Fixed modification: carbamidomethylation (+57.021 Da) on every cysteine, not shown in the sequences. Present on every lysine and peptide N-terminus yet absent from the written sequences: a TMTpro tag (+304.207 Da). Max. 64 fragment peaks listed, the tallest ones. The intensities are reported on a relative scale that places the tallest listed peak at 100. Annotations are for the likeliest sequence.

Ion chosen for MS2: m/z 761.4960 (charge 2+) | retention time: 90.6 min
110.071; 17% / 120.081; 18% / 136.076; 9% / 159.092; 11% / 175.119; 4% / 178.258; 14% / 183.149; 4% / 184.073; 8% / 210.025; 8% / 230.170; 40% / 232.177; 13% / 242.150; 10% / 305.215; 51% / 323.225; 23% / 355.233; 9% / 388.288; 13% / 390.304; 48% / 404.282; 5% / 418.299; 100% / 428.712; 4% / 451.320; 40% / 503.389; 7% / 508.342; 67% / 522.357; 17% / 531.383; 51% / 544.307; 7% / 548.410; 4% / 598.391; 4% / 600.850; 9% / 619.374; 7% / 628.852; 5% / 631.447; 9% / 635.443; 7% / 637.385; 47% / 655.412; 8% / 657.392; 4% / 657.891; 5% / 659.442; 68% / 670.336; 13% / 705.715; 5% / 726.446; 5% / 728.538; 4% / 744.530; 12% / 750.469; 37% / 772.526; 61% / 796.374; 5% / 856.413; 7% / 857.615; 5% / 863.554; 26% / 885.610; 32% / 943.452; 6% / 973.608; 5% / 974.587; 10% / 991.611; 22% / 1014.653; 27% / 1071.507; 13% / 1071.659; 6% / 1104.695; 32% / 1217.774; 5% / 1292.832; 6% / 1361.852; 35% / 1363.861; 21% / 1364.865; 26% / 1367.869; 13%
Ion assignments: 451.32 y1, 508.34 y2, 637.39 y3, 750.47 y4, 863.55 y5, 991.61 y6, 1104.70 y7, 418.30 b1, 531.38 b2, 659.44 b3, 772.53 b4, 885.61 b5, 1014.65 b6, 619.37 y3-H2O, 973.61 y6-H2O, 974.59 y6-NH3, 390.30 a1, 503.39 a2, 631.45 a3, 744.53 a4, 857.62 a5, 242.15 int IQ, 355.23 int IQL, 305.22 intact tag
Putative peptide: IIQLIEGK (very high)
Modified residues: only the fixed ones
Molecular formula: C58[13C]14H126N12[15N]4O18
Calculated mass: 1520.9787 Da
Error: -0.8 ppm
Cleavages seen: 7 of 7
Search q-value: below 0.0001
Measured neutral mass: 1520.977 Da

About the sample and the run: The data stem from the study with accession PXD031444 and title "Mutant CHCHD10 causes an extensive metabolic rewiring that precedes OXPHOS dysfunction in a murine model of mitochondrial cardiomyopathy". The sample comes from Mus musculus. Experimental condition: material: heart. The proteins had been digested by trypsin. Instrument used: Orbitrap Fusion Lumos. Fragmentation used: HCD.